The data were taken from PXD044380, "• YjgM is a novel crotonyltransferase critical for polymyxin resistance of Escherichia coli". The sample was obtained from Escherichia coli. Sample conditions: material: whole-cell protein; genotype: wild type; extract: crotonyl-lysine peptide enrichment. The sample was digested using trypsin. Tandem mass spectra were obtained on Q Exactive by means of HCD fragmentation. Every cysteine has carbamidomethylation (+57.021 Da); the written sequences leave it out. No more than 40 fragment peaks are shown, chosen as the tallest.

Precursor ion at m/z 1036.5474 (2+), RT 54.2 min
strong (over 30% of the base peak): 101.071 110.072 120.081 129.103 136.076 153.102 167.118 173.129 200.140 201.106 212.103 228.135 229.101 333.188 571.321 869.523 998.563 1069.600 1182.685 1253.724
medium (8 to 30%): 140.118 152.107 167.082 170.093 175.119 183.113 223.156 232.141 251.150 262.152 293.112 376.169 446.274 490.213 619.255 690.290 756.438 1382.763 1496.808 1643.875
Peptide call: TVPMFNEALAELNK[Crotonyl]IASR (99%)
Modified residues: crotonylation on K14
Monoisotopic mass: 2071.0772 Da
Error: +1.5 ppm
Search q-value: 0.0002
Protein: Small ribosomal subunit protein uS2 (rpsB, P0A7V2)
Taxon: Escherichia coli
Precursor neutral mass: 2071.080 Da
Stretches of unproven order: T1-M4, N13-K14
Peak assignments: 120.081 Imm-F | 173.129 a2 | 175.119 y1 | 183.113 b2-H2O | 262.152 y2 | 333.188 y3 | 376.169 int PMF | 446.274 y4 | 490.213 int PMFN | 619.255 int PMFNE | 690.290 int PMFNEA | 756.438 y6 | 869.523 y7 | 998.563 y8 | 1069.600 y9 | 1182.685 y10 | 1253.724 y11 | 1382.763 y12 | 1496.808 y13 | 1643.875 y14